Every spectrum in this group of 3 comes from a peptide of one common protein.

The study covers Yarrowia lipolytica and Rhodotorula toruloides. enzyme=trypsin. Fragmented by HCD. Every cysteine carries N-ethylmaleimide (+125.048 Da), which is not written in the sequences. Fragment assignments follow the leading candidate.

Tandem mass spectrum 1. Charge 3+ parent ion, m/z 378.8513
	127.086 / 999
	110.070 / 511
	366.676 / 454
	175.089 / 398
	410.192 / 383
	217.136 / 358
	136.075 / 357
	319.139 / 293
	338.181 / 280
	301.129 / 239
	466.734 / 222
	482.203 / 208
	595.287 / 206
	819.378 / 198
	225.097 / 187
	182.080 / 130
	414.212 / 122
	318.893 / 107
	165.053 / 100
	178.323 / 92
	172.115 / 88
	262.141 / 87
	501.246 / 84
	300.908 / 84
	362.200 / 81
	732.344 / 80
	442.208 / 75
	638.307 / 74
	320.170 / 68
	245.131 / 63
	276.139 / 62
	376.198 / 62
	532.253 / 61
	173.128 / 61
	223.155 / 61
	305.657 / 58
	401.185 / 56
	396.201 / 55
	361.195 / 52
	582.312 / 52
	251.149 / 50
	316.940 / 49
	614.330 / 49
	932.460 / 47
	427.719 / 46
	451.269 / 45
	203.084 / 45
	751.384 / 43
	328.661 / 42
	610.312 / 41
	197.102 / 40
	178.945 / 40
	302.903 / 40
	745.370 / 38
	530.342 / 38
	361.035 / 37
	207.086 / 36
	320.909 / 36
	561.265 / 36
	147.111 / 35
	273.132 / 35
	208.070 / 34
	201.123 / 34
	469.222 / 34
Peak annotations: y1 at 182.080 | y2 at 319.139 | y3 at 482.203 | y4 at 595.287 | y5 at 732.344 | y5++ at 366.676 | y6 at 819.378 | y6++ at 410.192 | y7 at 932.460 | y7++ at 466.734 | y8++ at 532.253 | b2 at 203.084 | y2-H2O at 301.129 | y6-H2O++ at 401.185 | a2 at 175.089 | internal-LS-CO at 173.128 | internal-SH-CO at 197.102 | internal-LS at 201.123 | internal-SH-H2O at 207.086 | internal-ML-CO at 217.136 | internal-HI-CO at 223.155 | internal-SH at 225.097 | internal-ML at 245.131 | internal-HI at 251.149 | internal-LSH-H2O at 320.170 | internal-LSH at 338.181 | internal-HIY at 414.212 | internal-LSHI at 451.269 | internal-MLSH at 469.222 | internal-SHIY at 501.246 | imm H at 110.070 | imm Y at 136.075
Likeliest peptide: AMLSHIYHY [almost certain]

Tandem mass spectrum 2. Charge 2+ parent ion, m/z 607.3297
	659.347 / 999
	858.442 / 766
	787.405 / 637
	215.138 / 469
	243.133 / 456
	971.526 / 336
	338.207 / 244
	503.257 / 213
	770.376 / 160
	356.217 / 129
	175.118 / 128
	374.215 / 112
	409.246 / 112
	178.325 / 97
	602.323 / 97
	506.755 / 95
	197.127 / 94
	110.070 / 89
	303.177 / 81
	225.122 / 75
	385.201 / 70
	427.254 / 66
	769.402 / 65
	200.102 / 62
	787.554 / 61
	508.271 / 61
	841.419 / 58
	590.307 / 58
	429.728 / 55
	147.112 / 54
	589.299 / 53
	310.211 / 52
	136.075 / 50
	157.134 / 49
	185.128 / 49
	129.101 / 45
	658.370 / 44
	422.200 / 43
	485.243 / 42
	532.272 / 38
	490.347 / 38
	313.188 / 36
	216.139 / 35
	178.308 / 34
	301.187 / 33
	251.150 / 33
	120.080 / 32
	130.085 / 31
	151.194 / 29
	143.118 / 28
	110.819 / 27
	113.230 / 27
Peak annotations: y1 at 175.118 | y2 at 303.177 | y3 at 374.215 | y4 at 503.257 | y5 at 602.323 | y6 at 659.347 | y7 at 787.405 | y8 at 858.442 | y8++ at 429.728 | y9 at 971.526 | b2 at 243.133 | b3 at 356.217 | b4 at 427.254 | y4-H2O at 485.243 | y7-NH3 at 770.376 | y8-NH3 at 841.419 | b2-H2O at 225.122 | b3-H2O at 338.207 | b4-H2O at 409.246 | a2 at 215.138 | internal-LA-CO at 157.134 | internal-LA at 185.128 | internal-AQ at 200.102 | internal-LAQ at 313.188
Likeliest peptide: ELLAQGVQ(deam)AQR [almost certain]

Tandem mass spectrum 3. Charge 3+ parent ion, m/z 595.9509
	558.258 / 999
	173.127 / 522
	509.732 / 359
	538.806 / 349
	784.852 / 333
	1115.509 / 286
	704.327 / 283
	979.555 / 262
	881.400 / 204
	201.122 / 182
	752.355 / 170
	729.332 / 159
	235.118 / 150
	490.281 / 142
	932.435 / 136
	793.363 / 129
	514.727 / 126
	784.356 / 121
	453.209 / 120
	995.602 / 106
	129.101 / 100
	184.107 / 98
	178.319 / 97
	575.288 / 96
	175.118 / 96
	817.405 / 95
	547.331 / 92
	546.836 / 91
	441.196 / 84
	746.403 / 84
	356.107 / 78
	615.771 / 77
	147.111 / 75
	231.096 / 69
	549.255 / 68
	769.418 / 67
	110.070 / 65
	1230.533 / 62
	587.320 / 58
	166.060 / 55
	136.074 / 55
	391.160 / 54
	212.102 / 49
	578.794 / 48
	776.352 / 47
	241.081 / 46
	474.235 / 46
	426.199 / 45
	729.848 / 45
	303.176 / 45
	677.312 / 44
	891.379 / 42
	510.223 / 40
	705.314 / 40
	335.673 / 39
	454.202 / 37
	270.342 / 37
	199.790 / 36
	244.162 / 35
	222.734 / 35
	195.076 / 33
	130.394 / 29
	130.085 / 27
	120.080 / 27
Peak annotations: y1 at 175.118 | y6 at 752.355 | y7 at 881.400 | y8++ at 509.732 | y9 at 1115.509 | y9++ at 558.258 | y10 at 1230.533 | y10++ at 615.771 | y12++ at 729.332 | y13++ at 793.363 | b2 at 201.122 | y9-H2O++ at 549.255 | y13-H2O++ at 784.356 | y13-NH3++ at 784.852 | b4-NH3 at 426.199 | a2 at 173.127 | internal-PH at 235.118 | imm H at 110.070 | imm Y at 136.074
Likeliest peptide: SLQNLDPHQ(deam)GEYIDR [almost certain]

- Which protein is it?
  Eukaryotic translation initiation factor 3 subunit C (NIP1, A0A511KBN6, Rhodotorula toruloides).

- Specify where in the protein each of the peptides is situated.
  SLQNLDPHQGEYIDR (439-453), AMLSHIYHY (553-561), ELLAQGVQAQR (629-639).

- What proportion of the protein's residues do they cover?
  Out of 945 residues, 35; that is 4%.